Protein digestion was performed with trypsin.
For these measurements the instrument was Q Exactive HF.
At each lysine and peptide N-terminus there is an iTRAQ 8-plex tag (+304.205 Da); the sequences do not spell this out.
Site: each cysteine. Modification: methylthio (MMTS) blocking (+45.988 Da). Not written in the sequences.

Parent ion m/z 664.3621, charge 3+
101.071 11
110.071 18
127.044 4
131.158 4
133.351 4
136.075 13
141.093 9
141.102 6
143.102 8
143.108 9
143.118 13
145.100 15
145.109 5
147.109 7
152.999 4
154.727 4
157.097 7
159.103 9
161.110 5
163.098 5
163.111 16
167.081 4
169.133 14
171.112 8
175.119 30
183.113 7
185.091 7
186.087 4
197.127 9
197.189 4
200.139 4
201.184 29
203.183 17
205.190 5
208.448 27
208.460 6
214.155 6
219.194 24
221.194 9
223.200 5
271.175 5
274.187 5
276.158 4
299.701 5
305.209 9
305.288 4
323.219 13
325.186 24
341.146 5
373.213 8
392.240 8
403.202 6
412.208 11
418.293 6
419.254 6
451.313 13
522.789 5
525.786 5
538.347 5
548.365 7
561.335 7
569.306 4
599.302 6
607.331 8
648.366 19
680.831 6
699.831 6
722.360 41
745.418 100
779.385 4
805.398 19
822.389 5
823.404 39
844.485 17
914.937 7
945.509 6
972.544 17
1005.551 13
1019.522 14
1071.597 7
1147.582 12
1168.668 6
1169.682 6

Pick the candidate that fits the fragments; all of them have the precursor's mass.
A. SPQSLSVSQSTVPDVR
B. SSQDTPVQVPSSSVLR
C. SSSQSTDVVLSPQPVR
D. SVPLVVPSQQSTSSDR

Option: B; peptide: SSQDTPVQVPSSSVLR. b and y ions with a match: 3 for A, 15 for B, 3 for C and 2 for D.

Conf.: very high
Ions assigned: 745.418 -> y7, 722.360 -> b4, 823.404 -> b5, 175.119 -> y1, 325.186 -> internal PVQ, 648.366 -> y6, 805.398 -> b5-H2O, 844.485 -> y8, 972.544 -> y9, 1019.522 -> b7, 1147.582 -> b8, 101.071 -> Imm-Q, 392.240 -> b1, 373.213 -> y7^2+, 607.331 -> b3, 1071.597 -> y10, 561.335 -> y5, 1169.682 -> y11 isotope, 1168.668 -> y11, 271.175 -> y2-NH3